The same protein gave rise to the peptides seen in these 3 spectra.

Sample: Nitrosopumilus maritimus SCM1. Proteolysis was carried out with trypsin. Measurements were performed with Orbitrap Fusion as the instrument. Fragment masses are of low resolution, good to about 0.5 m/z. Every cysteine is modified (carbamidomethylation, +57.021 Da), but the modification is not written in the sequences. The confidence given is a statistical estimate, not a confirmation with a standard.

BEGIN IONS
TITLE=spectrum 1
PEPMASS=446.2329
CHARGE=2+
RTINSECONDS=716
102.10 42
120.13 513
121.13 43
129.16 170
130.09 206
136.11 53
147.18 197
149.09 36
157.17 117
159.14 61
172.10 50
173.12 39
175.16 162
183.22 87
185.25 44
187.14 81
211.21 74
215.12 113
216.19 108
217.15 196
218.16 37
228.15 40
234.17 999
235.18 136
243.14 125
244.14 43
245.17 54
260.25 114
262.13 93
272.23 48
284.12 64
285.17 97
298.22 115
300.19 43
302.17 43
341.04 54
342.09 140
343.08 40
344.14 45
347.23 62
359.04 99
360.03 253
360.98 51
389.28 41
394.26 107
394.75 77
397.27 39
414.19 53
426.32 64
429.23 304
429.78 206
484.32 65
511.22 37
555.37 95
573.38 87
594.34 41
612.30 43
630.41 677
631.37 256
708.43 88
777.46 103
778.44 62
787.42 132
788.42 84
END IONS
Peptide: NFGEPLSK
Match confidence: confident
Peak annotations:
mz,ion
120.13,immonium F
129.16,y1-H2O
130.09,y1-NH3
147.18,y1
217.15,y2-NH3
234.17,y2 or a2
245.17,b2-NH3
262.13,b2
302.17,b3-NH3
347.23,y3
389.28,y7++
426.32,y4-H2O
555.37,y5-H2O
573.38,y5
612.30,y6-H2O
630.41,y6
631.37,y6 isotope
777.46,y7
778.44,y7 isotope

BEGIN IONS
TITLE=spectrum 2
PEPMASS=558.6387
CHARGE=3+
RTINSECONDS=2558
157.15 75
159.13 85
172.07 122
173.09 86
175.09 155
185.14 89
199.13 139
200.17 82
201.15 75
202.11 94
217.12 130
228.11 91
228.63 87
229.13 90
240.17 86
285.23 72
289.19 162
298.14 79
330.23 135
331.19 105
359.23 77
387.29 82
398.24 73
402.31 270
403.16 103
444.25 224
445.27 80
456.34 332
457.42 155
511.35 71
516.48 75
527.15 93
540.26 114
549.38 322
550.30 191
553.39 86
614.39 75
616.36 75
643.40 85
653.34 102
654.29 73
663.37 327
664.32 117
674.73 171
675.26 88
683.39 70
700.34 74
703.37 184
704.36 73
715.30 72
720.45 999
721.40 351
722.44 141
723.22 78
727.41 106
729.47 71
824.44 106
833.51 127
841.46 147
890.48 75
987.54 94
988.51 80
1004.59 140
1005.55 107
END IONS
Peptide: INSELIGNLGNFINR
Match confidence: confident
Peak annotations:
mz,ion
157.15,y1-H2O
175.09,y1
228.11,b2
289.19,y2
298.14,b3-NH3
402.31,y3
403.16,y3 isotope
444.25,b4
445.27,b4 isotope
540.26,b5-NH3
549.38,y4
653.34,b6-NH3
663.37,y5
664.32,y5 isotope
703.37,y6-NH3
704.36,y6-NH3 isotope
720.45,y6
721.40,y6 isotope
727.41,b7
833.51,y7
841.46,b8
987.54,y9-NH3
1004.59,y9
1005.55,y9 isotope

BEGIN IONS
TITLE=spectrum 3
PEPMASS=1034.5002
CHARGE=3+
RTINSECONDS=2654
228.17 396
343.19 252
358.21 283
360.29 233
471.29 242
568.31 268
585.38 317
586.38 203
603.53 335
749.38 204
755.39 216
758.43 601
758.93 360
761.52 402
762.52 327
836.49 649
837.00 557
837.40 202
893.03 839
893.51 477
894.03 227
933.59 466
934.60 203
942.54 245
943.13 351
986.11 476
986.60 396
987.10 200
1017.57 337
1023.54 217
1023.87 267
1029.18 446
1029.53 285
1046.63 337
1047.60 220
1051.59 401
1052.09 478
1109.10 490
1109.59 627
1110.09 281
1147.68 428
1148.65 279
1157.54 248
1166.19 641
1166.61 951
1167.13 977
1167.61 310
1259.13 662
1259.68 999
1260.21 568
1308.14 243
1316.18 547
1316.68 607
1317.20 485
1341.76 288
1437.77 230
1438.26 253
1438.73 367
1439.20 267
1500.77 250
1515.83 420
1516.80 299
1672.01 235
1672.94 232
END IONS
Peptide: INDQNWNDMSVLGVSSGHTLGDASPLFAR
Match confidence: confident
Peak annotations:
mz,ion
228.17,b2
343.19,b3
471.29,b4
568.31,b5-NH3
585.38,b5 or y5-H2O
603.53,y5
749.38,y15-H2O++
758.43,y15++
761.52,y7
836.49,y17++
893.03,y18++
933.59,y9
934.60,y9 isotope
942.54,y19++
986.11,y20++
1029.53,y10-NH3
1046.63,y10
1047.60,y10 isotope
1051.59,y21++
1109.10,y22++
1147.68,y11
1148.65,y11 isotope
1166.19,y23++
1259.13,y24++
1316.18,y25++
1341.76,y13
1437.77,y27++
1515.83,y15
1516.80,y15 isotope
1672.01,y17
1672.94,y17 isotope

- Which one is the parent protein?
  Methionine--tRNA ligase (metG, A9A2E8).

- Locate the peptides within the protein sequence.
  NFGEPLSK (193-200), INSELIGNLGNFINR (377-391), INDQNWNDMSVLGVSSGHTLGDASPLFAR (506-534).

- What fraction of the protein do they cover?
  52 of 551 residues; coverage 9%.